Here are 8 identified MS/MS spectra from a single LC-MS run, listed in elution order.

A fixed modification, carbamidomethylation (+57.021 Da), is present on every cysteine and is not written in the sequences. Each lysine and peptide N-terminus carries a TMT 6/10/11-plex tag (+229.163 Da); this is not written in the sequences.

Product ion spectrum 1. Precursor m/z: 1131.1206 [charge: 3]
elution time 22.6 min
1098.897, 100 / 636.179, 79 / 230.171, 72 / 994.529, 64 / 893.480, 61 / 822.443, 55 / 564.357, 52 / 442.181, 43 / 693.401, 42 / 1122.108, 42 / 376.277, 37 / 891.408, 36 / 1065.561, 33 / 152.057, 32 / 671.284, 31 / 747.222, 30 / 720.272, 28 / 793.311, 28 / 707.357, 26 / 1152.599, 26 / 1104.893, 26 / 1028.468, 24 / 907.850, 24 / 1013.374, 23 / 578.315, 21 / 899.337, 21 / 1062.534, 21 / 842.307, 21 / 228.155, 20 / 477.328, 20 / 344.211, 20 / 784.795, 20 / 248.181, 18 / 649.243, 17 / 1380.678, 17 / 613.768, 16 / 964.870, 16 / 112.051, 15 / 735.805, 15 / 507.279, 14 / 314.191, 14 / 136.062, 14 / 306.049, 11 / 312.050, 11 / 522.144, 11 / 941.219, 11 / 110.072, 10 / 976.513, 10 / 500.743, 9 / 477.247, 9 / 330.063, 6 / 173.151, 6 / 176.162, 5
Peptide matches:
1. NYAES[Phospho]DHS[Phospho]EDEDNDNNSATAEESTK as its M+1 isotope	0.90
Labelled peaks:
1098.897, 100 ? / 636.179, 79 ? / 230.171, 72 whole tag / 994.529, 64 y7 / 893.480, 61 y6 / 822.443, 55 y5 / 564.357, 52 y3 / 442.181, 43 ? / 693.401, 42 y4 / 1122.108, 42 ? / 376.277, 37 y1 / 891.408, 36 b6-H3PO4 / 1065.561, 33 y8 / 152.057, 32 ? / 671.284, 31 ? / 747.222, 30 ? / 720.272, 28 b10-H3PO4 2+ / 793.311, 28 ? / 707.357, 26 b4 / 1152.599, 26 y9 / 1104.893, 26 ? / 1028.468, 24 b7-H3PO4 / 907.850, 24 ? / 1013.374, 23 ? / 578.315, 21 b3 / 899.337, 21 ? / 1062.534, 21 ? / 842.307, 21 b12-H3PO4 2+ / 228.155, 20 ? / 477.328, 20 y2 / 344.211, 20 b1 / 784.795, 20 b11-H3PO4 2+ / 248.181, 18 ? / 649.243, 17 ? / 1380.678, 17 y11 / 613.768, 16 ? / 964.870, 16 ? / 112.051, 15 ? / 735.805, 15 ? / 507.279, 14 b2 / 314.191, 14 ? / 136.062, 14 ? / 306.049, 11 ? / 312.050, 11 ? / 522.144, 11 ? / 941.219, 11 ? / 110.072, 10 imm(H) / 976.513, 10 y7-H2O / 500.743, 9 ? / 477.247, 9 ? / 330.063, 6 ? / 173.151, 6 ? / 176.162, 5 ?

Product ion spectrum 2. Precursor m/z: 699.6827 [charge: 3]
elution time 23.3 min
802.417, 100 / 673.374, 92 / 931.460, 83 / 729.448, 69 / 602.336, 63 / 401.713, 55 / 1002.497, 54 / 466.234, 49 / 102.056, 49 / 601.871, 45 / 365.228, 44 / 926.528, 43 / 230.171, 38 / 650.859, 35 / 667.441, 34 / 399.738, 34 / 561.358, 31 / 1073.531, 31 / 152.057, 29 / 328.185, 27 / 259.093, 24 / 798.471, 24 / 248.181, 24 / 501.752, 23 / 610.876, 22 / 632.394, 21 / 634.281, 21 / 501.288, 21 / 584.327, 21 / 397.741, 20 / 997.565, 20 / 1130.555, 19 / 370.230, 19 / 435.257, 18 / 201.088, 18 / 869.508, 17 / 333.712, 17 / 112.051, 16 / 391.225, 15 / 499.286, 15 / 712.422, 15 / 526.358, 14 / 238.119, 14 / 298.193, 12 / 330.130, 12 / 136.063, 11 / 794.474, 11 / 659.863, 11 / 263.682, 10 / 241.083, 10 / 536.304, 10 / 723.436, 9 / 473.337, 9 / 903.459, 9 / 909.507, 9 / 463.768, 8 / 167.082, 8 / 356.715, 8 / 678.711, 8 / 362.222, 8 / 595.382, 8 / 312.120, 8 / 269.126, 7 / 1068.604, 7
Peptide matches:
1. GDVTAEEAAGAS[Phospho]PAKAN	0.99
Labelled peaks:
802.417, 100 b6 / 673.374, 92 b5 / 931.460, 83 b7 / 729.448, 69 y5 / 602.336, 63 b4 / 401.713, 55 ? / 1002.497, 54 b8 / 466.234, 49 ? / 102.056, 49 imm(E) / 601.871, 45 ? / 365.228, 44 y5 2+ / 926.528, 43 y8-H3PO4 / 230.171, 38 whole tag / 650.859, 35 ? / 667.441, 34 ? / 399.738, 34 y6-H3PO4 2+ / 561.358, 31 y3 / 1073.531, 31 b9 / 152.057, 29 ? / 328.185, 27 ? / 259.093, 24 int EE / 798.471, 24 y6-H3PO4 / 248.181, 24 ? / 501.752, 23 ? / 610.876, 22 ? / 632.394, 21 y4 / 634.281, 21 ? / 501.288, 21 b3 / 584.327, 21 b4-H2O / 397.741, 20 ? / 997.565, 20 y9-H3PO4 / 1130.555, 19 b10 / 370.230, 19 ? / 435.257, 18 y7-H3PO4 2+ / 201.088, 18 int AE / 869.508, 17 y7-H3PO4 / 333.712, 17 ? / 112.051, 16 ? / 391.225, 15 ? / 499.286, 15 y9-H3PO4 2+ / 712.422, 15 y5-NH3 / 526.358, 14 int PAK / 238.119, 14 ? / 298.193, 12 ? / 330.130, 12 int AEE / 136.063, 11 ? / 794.474, 11 ? / 659.863, 11 ? / 263.682, 10 ? / 241.083, 10 int EE-H2O / 536.304, 10 ? / 723.436, 9 ? / 473.337, 9 ? / 903.459, 9 a7 / 909.507, 9 ? / 463.768, 8 y8-H3PO4 2+ / 167.082, 8 ? / 356.715, 8 y5-NH3 2+ / 678.711, 8 ? / 362.222, 8 ? / 595.382, 8 ? / 312.120, 8 int AEE-H2O / 269.126, 7 ? / 1068.604, 7 y10-H3PO4

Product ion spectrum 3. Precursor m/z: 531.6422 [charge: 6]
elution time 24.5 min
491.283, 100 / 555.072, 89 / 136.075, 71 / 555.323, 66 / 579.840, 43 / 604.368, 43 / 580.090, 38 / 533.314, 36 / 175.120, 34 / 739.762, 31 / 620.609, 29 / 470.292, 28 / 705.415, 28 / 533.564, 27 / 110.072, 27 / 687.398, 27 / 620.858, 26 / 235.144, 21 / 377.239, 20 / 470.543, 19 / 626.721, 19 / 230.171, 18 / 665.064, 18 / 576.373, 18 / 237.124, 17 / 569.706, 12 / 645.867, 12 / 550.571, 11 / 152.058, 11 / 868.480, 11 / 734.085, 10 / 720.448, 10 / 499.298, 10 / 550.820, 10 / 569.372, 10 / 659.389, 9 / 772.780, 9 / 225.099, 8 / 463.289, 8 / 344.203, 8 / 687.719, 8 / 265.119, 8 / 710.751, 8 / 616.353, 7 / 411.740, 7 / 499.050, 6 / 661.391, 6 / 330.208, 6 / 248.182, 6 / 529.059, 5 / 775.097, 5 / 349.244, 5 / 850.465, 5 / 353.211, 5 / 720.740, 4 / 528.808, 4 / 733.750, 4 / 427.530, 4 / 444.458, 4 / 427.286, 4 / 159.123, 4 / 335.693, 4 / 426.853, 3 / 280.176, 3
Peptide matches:
1. FNLTYVSHDGDDKKRPVIVHR as its M+1 isotope	0.99
Labelled peaks:
491.283, 100 b2 / 555.072, 89 ? / 136.075, 71 imm(Y) / 555.323, 66 ? / 579.840, 43 ? / 604.368, 43 b3 / 580.090, 38 ? / 533.314, 36 ? / 175.120, 34 y1 / 739.762, 31 y15 3+ / 620.609, 29 ? / 470.292, 28 ? / 705.415, 28 b4 / 533.564, 27 ? / 110.072, 27 imm(H) / 687.398, 27 b4-H2O / 620.858, 26 ? / 235.144, 21 ? / 377.239, 20 b1 / 470.543, 19 ? / 626.721, 19 y12 3+ / 230.171, 18 whole tag / 665.064, 18 y13 3+ / 576.373, 18 a3 / 237.124, 17 int TY-CO / 569.706, 12 y10 3+ M+1 / 645.867, 12 ? / 550.571, 11 ? / 152.058, 11 ? / 868.480, 11 b5 / 734.085, 10 ? / 720.448, 10 y6 / 499.298, 10 ? / 550.820, 10 ? / 569.372, 10 y10 3+ / 659.389, 9 ? / 772.780, 9 y16 3+ / 225.099, 8 int SH / 463.289, 8 a2 / 344.203, 8 ? / 687.719, 8 ? / 265.119, 8 int TY / 710.751, 8 y14 3+ / 616.353, 7 ? / 411.740, 7 ? / 499.050, 6 ? / 661.391, 6 ? / 330.208, 6 ? / 248.182, 6 ? / 529.059, 5 ? / 775.097, 5 ? / 349.244, 5 a1 / 850.465, 5 b5-H2O / 353.211, 5 ? / 720.740, 4 ? / 528.808, 4 ? / 733.750, 4 ? / 427.530, 4 ? / 444.458, 4 ? / 427.286, 4 ? / 159.123, 4 ? / 335.693, 4 ? / 426.853, 3 ? / 280.176, 3 ?

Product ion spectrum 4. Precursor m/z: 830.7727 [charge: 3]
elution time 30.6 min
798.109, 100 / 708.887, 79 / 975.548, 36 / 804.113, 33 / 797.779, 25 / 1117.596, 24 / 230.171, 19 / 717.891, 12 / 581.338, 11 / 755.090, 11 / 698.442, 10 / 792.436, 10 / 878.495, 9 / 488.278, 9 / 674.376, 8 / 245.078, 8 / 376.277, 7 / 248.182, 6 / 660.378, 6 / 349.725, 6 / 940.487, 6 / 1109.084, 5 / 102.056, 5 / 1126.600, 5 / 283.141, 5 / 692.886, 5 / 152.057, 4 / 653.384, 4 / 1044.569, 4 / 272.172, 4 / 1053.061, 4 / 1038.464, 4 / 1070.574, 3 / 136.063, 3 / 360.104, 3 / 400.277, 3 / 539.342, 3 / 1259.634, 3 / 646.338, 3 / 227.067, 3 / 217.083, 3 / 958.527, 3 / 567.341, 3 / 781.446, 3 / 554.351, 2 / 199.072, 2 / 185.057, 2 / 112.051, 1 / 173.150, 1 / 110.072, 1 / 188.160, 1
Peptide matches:
1. GSSANASKWS[Phospho]PPQNYK as its M+1 isotope	0.99
Labelled peaks:
798.109, 100 parent-H3PO4 3+ M+1 / 708.887, 79 b10-H3PO4 2+ / 975.548, 36 y6 / 804.113, 33 ? / 797.779, 25 parent-H3PO4 3+ / 1117.596, 24 ? / 230.171, 19 whole tag / 717.891, 12 ? / 581.338, 11 b8 2+ / 755.090, 11 ? / 698.442, 10 ? / 792.436, 10 ? / 878.495, 9 y5 / 488.278, 9 y6 2+ / 674.376, 8 b9 2+ / 245.078, 8 ? / 376.277, 7 y1 / 248.182, 6 ? / 660.378, 6 ? / 349.725, 6 ? / 940.487, 6 ? / 1109.084, 5 ? / 102.056, 5 ? / 1126.600, 5 ? / 283.141, 5 ? / 692.886, 5 ? / 152.057, 4 ? / 653.384, 4 y3 / 1044.569, 4 y7-H3PO4 / 272.172, 4 ? / 1053.061, 4 y15-H3PO4 2+ / 1038.464, 4 ? / 1070.574, 3 ? / 136.063, 3 ? / 360.104, 3 ? / 400.277, 3 ? / 539.342, 3 y2 / 1259.634, 3 ? / 646.338, 3 b5 / 227.067, 3 ? / 217.083, 3 ? / 958.527, 3 y6-NH3 / 567.341, 3 ? / 781.446, 3 y4 / 554.351, 2 ? / 199.072, 2 ? / 185.057, 2 ? / 112.051, 1 ? / 173.150, 1 ? / 110.072, 1 ? / 188.160, 1 ?

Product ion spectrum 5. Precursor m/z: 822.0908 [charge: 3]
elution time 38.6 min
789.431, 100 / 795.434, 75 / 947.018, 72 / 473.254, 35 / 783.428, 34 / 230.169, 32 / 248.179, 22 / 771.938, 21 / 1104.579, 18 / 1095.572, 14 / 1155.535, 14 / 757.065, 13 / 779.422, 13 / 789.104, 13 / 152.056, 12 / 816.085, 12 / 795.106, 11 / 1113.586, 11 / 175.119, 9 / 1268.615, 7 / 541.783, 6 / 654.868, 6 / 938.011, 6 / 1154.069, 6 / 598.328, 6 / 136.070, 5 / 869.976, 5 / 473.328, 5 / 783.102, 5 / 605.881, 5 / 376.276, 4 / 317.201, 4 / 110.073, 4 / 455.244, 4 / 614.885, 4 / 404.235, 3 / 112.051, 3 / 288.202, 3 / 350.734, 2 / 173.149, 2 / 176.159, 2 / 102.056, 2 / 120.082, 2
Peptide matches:
1. SSS[Phospho]PGKLLGSGYGGLTGGSSR as its M+1 isotope	0.90
Labelled peaks:
789.431, 100 ? / 795.434, 75 ? / 947.018, 72 y18 2+ / 473.254, 35 b3-H3PO4 / 783.428, 34 ? / 230.169, 32 whole tag / 248.179, 22 ? / 771.938, 21 ? / 1104.579, 18 ? / 1095.572, 14 ? / 1155.535, 14 y13 / 757.065, 13 ? / 779.422, 13 ? / 789.104, 13 parent-H3PO4 3+ / 152.056, 12 ? / 816.085, 12 parent-NH3 3+ / 795.106, 11 ? / 1113.586, 11 ? / 175.119, 9 y1 / 1268.615, 7 y14 / 541.783, 6 b6 2+ / 654.868, 6 b8 2+ / 938.011, 6 y18-H2O 2+ / 1154.069, 6 ? / 598.328, 6 b7 2+ / 136.070, 5 ? / 869.976, 5 y16 2+ / 473.328, 5 ? / 783.102, 5 ? / 605.881, 5 b8-H3PO4 2+ / 376.276, 4 ? / 317.201, 4 b1 / 110.073, 4 ? / 455.244, 4 ? / 614.885, 4 ? / 404.235, 3 b2 / 112.051, 3 ? / 288.202, 3 ? / 350.734, 2 ? / 173.149, 2 ? / 176.159, 2 ? / 102.056, 2 ? / 120.082, 2 ?

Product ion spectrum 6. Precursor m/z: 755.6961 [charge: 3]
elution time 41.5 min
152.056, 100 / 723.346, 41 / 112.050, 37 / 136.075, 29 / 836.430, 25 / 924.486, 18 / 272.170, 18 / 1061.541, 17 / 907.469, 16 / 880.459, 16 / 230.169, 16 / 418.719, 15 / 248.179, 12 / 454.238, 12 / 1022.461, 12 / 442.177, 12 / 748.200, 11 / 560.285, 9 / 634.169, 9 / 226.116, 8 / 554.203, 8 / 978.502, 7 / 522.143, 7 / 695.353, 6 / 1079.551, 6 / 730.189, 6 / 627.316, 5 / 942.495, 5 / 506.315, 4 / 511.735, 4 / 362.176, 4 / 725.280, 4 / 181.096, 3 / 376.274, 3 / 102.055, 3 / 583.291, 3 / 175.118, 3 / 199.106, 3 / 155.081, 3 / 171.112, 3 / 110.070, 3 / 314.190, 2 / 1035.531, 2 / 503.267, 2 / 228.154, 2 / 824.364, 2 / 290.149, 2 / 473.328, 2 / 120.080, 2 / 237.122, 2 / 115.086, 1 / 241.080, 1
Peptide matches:
1. GSEGYLAATYPTVGQTS[Phospho]PR as its M+1 isotope	0.90
2. GSEGYLAATYPTVGQT[Phospho]SPR as its M+1 isotope	0.10
Localization is not certain.
Labelled peaks (best match):
152.056, 100 ? / 723.346, 41 b5 / 112.050, 37 ? / 136.075, 29 imm(Y) / 836.430, 25 b6 / 924.486, 18 y9-H3PO4 / 272.170, 18 y2 / 1061.541, 17 b9-H2O / 907.469, 16 b7 / 880.459, 16 ? / 230.169, 16 whole tag / 418.719, 15 ? / 248.179, 12 ? / 454.238, 12 ? / 1022.461, 12 y9 / 442.177, 12 ? / 748.200, 11 ? / 560.285, 9 b4 / 634.169, 9 ? / 226.116, 8 ? / 554.203, 8 ? / 978.502, 7 b8 / 522.143, 7 ? / 695.353, 6 a5 / 1079.551, 6 b9 / 730.189, 6 ? / 627.316, 5 y6-H3PO4 / 942.495, 5 ? / 506.315, 4 ? / 511.735, 4 y9 2+ / 362.176, 4 ? / 725.280, 4 ? / 181.096, 3 ? / 376.274, 3 ? / 102.055, 3 imm(E) / 583.291, 3 ? / 175.118, 3 y1 / 199.106, 3 ? / 155.081, 3 ? / 171.112, 3 ? / 110.070, 3 ? / 314.190, 2 ? / 1035.531, 2 ? / 503.267, 2 b3 / 228.154, 2 ? / 824.364, 2 y7 / 290.149, 2 ? / 473.328, 2 ? / 120.080, 2 ? / 237.122, 2 ? / 115.086, 1 ? / 241.080, 1 ?

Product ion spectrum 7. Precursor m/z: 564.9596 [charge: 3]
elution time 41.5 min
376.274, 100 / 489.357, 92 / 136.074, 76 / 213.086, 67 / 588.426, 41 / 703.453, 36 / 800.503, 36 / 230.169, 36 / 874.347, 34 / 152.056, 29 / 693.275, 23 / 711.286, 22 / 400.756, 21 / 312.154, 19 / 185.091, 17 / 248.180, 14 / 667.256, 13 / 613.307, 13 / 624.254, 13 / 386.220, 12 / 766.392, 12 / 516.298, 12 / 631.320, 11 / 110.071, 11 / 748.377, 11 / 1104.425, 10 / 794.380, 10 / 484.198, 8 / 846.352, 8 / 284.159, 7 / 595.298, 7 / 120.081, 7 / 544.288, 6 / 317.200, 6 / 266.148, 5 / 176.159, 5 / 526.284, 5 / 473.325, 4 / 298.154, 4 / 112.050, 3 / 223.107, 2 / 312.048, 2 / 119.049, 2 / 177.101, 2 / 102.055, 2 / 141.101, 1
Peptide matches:
1. SS[Phospho]GTSYPDVLK as its M+1 isotope	0.95
Labelled peaks:
376.274, 100 y1 / 489.357, 92 y2 / 136.074, 76 imm(Y) / 213.086, 67 int PD / 588.426, 41 y3 / 703.453, 36 y4 / 800.503, 36 y5 / 230.169, 36 whole tag / 874.347, 34 b6-H2O / 152.056, 29 ? / 693.275, 23 ? / 711.286, 22 b5-H2O / 400.756, 21 y5 2+ / 312.154, 19 int PDV / 185.091, 17 int PD-CO / 248.180, 14 ? / 667.256, 13 ? / 613.307, 13 ? / 624.254, 13 b4-H2O / 386.220, 12 b2-H3PO4 / 766.392, 12 ? / 516.298, 12 ? / 631.320, 11 b5-H3PO4 / 110.071, 11 ? / 748.377, 11 ? / 1104.425, 10 ? / 794.380, 10 b6-H3PO4 / 484.198, 8 b2 / 846.352, 8 ? / 284.159, 7 ? / 595.298, 7 ? / 120.081, 7 ? / 544.288, 6 b4-H3PO4 / 317.200, 6 b1 / 266.148, 5 ? / 176.159, 5 ? / 526.284, 5 ? / 473.325, 4 ? / 298.154, 4 ? / 112.050, 3 ? / 223.107, 2 ? / 312.048, 2 ? / 119.049, 2 ? / 177.101, 2 ? / 102.055, 2 ? / 141.101, 1 ?

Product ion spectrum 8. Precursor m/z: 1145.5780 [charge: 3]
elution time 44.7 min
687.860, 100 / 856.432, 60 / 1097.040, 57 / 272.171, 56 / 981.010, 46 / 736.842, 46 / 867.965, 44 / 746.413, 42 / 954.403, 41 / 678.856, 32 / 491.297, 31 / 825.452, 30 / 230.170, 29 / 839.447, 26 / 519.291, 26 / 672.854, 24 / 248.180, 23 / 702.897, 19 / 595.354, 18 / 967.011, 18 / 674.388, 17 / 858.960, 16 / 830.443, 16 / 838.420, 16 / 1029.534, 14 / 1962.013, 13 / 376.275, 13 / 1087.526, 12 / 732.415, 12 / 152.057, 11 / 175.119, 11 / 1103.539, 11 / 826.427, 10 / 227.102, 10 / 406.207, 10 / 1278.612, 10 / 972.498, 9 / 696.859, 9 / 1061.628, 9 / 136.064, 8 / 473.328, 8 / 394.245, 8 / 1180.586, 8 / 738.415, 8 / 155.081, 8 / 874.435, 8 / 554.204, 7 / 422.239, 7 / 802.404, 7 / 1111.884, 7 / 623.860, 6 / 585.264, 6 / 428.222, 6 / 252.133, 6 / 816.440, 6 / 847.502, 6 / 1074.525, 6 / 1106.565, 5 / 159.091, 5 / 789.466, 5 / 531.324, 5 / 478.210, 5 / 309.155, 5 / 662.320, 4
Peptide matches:
1. MKETIQGTGSWGPEPPGPGIPPAYSS[Phospho]PR as its M+2 isotope	0.85
2. MKETIQGTGSWGPEPPGPGIPPAYS[Phospho]SPR as its M+2 isotope	0.10
Localization is not certain.
Labelled peaks (best match):
687.860, 100 y14-H3PO4 2+ / 856.432, 60 y8-H3PO4 / 1097.040, 57 ? / 272.171, 56 y2 / 981.010, 46 b14 2+ / 736.842, 46 y14 2+ / 867.965, 44 b12 2+ / 746.413, 42 b10 2+ / 954.403, 41 y8 / 678.856, 32 ? / 491.297, 31 ? / 825.452, 30 ? / 230.170, 29 whole tag / 839.447, 26 b11 2+ / 519.291, 26 int PPGPGI / 672.854, 24 ? / 248.180, 23 ? / 702.897, 19 b9 2+ / 595.354, 18 b6 2+ / 967.011, 18 ? / 674.388, 17 b8 2+ / 858.960, 16 b12-H2O 2+ / 830.443, 16 b11-H2O 2+ / 838.420, 16 ? / 1029.534, 14 b15 2+ / 1962.013, 13 ? / 376.275, 13 ? / 1087.526, 12 ? / 732.415, 12 ? / 152.057, 11 ? / 175.119, 11 y1 / 1103.539, 11 ? / 826.427, 10 ? / 227.102, 10 int PE / 406.207, 10 int PPGPG / 1278.612, 10 ? / 972.498, 9 b14-NH3 2+ / 696.859, 9 ? / 1061.628, 9 b5 / 136.064, 8 ? / 473.328, 8 ? / 394.245, 8 ? / 1180.586, 8 ? / 738.415, 8 ? / 155.081, 8 int GP / 874.435, 8 ? / 554.204, 7 ? / 422.239, 7 int PGPGI / 802.404, 7 ? / 1111.884, 7 ? / 623.860, 6 b7 2+ / 585.264, 6 ? / 428.222, 6 y4-H3PO4 / 252.133, 6 int PPG / 816.440, 6 ? / 847.502, 6 b3 / 1074.525, 6 ? / 1106.565, 5 b17 2+ / 159.091, 5 imm(W) / 789.466, 5 ? / 531.324, 5 b5 2+ / 478.210, 5 ? / 309.155, 5 int PGPG / 662.320, 4 y6-H3PO4

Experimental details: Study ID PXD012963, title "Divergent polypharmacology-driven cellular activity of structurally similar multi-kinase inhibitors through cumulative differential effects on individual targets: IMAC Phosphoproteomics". The sample under study is from Homo sapiens. Digestion enzyme: trypsin. The measurements were made on Q Exactive.